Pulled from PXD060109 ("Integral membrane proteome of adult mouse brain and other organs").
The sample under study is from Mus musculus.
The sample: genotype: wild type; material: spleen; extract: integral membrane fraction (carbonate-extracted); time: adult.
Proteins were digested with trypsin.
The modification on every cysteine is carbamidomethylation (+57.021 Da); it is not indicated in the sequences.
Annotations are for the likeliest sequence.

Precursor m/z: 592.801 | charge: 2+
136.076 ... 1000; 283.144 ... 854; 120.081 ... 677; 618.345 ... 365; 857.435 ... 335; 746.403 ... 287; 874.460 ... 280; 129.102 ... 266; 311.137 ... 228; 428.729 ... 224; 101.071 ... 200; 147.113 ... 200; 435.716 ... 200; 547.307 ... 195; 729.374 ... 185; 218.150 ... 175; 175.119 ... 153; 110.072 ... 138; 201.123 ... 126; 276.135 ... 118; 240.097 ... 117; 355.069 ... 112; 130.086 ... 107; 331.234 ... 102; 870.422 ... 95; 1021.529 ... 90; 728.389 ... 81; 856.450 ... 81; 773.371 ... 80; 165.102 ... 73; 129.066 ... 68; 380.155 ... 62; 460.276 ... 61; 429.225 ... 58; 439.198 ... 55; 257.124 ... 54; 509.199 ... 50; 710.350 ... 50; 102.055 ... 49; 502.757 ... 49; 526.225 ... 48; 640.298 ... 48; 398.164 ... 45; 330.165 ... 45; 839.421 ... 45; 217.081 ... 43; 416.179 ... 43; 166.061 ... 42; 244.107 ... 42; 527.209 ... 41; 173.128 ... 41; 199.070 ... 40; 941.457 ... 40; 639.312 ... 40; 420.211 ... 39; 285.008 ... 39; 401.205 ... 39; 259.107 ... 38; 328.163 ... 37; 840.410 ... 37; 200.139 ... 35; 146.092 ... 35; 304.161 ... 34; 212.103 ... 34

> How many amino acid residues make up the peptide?
Length: 10 residues.

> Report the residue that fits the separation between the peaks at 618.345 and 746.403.
A residue mass of 128.059, that of glutamine (Q), matches the observed gap of 128.058.

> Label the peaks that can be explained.
y1 = 147.113, y2 = 218.150, y3 = 331.234, y4 = 460.276, y5 = 547.307, y6 = 618.345, y7 = 746.403, y8 = 874.460, y9 = 1021.529, b2 = 311.137, b3 = 439.198, y1-H2O = 129.102, y1-NH3 = 130.086, y2-H2O = 200.139, y2-NH3 = 201.123, y7-H2O = 728.389, y7-NH3 = 729.374, y8-H2O = 856.450, y8-NH3 = 857.435, y8-H2O^2 = 428.729, y8-NH3^2 = 429.225, y9-NH3^2 = 502.757, a2 = 283.144, int. SE-H2O = 199.070, int. SE = 217.081, int. QQ = 257.124, int. FQ = 276.135, int. QQA = 328.163, int. SEL = 330.165, int. ASEL = 401.205, int. QASE = 416.179, imm. Q = 101.071, imm. E = 102.055, imm. F = 120.081, imm. Y = 136.076

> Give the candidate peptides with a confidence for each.
  YFQQASELAK	high, 99%